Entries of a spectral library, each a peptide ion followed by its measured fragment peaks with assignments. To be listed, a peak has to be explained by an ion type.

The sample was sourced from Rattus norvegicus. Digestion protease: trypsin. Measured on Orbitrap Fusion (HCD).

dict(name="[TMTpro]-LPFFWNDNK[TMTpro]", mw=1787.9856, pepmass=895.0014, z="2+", peaks={120.081: (49, "F immonium"), 159.092: (38, "W immonium"), 217.133: (71, "int(PF-28)"), 245.128: (140, "int(PF)"), 305.214: (533, "whole tag"), 306.160: (17, "int(FW-28)"), 334.155: (23, "int(FW)"), 390.304: (594, "a1"), 392.197: (102, "int(PFF)"), 418.299: (1000, "b1"), 448.198: (15, "int(FWN)"), 451.320: (225, "y1"), 515.351: (23, "b2"), 548.337: (30, "y2-17"), 563.226: (20, "int(FWND)"), 565.363: (255, "y2"), 578.276: (22, "int(PFFW)"), 634.425: (54, "a3"), 662.420: (97, "b3"), 663.363: (22, "y3-17"), 680.390: (99, "y3"), 686.355: (12, "y8^2"), 692.319: (18, "int(PFFWN)"), 777.407: (20, "y4-17"), 781.494: (42, "a4"), 794.433: (147, "y4"), 807.346: (46, "int(PFFWND)"), 809.488: (70, "b4"), 963.486: (23, "y5-17"), 967.574: (19, "a5"), 980.512: (113, "y5"), 995.568: (25, "b5"), 1109.611: (19, "b6"), 1110.556: (16, "y6-17"), 1127.581: (65, "y6"), 1224.637: (23, "b7"), 1274.648: (24, "y7"), 1354.682: (29, "y8-17"), 1371.702: (149, "y8")})
Est. probability: 0.99

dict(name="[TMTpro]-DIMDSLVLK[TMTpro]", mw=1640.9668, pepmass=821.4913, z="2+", peaks={305.215: (390, "whole tag"), 420.242: (523, "b1"), 451.320: (1000, "y1"), 505.331: (84, "a2"), 533.326: (174, "b2"), 564.404: (504, "y2"), 663.472: (162, "y3"), 664.366: (155, "b3"), 776.554: (58, "y4"), 779.393: (433, "b4"), 812.985: (56, "parent-17^2"), 848.417: (70, "b5-18"), 863.590: (211, "y5"), 866.425: (273, "b5"), 951.515: (58, "a6"), 961.501: (71, "b6-18"), 979.509: (337, "b6"), 1060.567: (52, "b7-18"), 1078.577: (436, "b7"), 1191.662: (147, "b8")})
Est. probability: 0.99

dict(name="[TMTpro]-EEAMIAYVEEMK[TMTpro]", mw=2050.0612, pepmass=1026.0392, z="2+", peaks={136.076: (79, "Y immonium"), 259.092: (38, "int(EE)"), 305.215: (507, "whole tag"), 392.181: (39, "int(YVE)"), 406.262: (193, "a1"), 434.257: (628, "b1"), 451.320: (808, "y1"), 535.305: (122, "a2"), 563.300: (563, "b2"), 582.361: (411, "y2"), 606.342: (144, "a3"), 634.337: (827, "b3"), 693.390: (39, "y3-18"), 711.403: (271, "y3"), 737.382: (199, "a4"), 747.366: (34, "b4-18"), 765.377: (1000, "b4"), 822.436: (51, "y4-18"), 840.445: (345, "y4"), 850.466: (137, "a5"), 878.461: (629, "b5"), 939.514: (228, "y5"), 949.498: (686, "b6"), 1084.568: (89, "y6-18"), 1102.576: (169, "y6"), 1103.580: (210, "y6 M+1"), 1112.561: (217, "b7"), 1113.564: (272, "b7 M+1"), 1173.614: (167, "y7"), 1211.630: (93, "b8"), 1286.696: (42, "y8"), 1340.673: (60, "b9")})
Est. probability: 0.99

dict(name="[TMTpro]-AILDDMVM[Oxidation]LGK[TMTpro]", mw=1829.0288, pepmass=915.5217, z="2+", peaks={305.215: (735, "whole tag"), 348.257: (566, "a1"), 376.252: (922, "b1"), 451.320: (1000, "y1"), 461.341: (133, "a2"), 489.336: (560, "b2"), 508.342: (572, "y2"), 602.420: (293, "b3"), 621.426: (250, "y3"), 704.464: (415, "y4-64"), 717.447: (473, "b4"), 803.531: (113, "y5-64"), 832.474: (528, "b5"), 883.523: (578, "parent-64^2"), 934.570: (217, "y6-64"), 963.514: (347, "b6"), 1034.585: (154, "a7"), 1049.599: (145, "y7-64"), 1062.583: (294, "b7"), 1145.623: (126, "b8-64"), 1277.711: (78, "y9-64"), 1390.791: (78, "y10-64")})
Est. probability: 0.99